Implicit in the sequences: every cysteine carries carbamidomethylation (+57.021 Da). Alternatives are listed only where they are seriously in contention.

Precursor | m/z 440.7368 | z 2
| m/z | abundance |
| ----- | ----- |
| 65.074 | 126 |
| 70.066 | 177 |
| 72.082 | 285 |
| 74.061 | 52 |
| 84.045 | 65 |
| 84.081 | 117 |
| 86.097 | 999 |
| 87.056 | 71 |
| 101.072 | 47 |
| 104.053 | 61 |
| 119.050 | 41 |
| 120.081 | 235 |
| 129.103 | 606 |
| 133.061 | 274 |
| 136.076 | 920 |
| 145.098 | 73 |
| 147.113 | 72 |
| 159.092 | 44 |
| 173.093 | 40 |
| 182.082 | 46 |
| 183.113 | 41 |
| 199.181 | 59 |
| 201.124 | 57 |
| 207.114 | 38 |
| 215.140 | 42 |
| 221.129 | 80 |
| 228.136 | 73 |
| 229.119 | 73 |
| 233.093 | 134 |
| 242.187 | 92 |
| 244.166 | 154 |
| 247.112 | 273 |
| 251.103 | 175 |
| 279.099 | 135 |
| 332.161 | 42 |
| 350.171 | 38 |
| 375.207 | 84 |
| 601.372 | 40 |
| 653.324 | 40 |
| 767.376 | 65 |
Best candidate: INFDFPK
Estimated confidence: 75%
Peak labels: {"70.066": "immonium P", "84.081": "immonium K-NH3", "86.097": "immonium L/I", "87.056": "immonium N", "120.081": "immonium F", "129.103": "y1-H2O", "147.113": "y1", "228.136": "b2", "244.166": "y2", "375.207": "b3", "653.324": "y5", "767.376": "y6"}

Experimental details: The biological material was derived from Nematostella vectensis. The study asks how abiotic stress affects venom (toxin) production in the sea anemone Nematostella vectensis from populations along a latitudinal cline. For proteomics, female polyps from a Massachusetts and a North Carolina population were exposed to a combined stress (heat, salinity, UV) or kept at control conditions, and their proteomes were compared by label-free quantification, with control and stress samples run in pairs and technical triplicates. Experimental condition: material: whole polyps (3 females pooled); strain: North Carolina population; treatment: control (20 °C, normal conditions). Enzymatic digestion was performed using trypsin. Acquired on Q Exactive with HCD.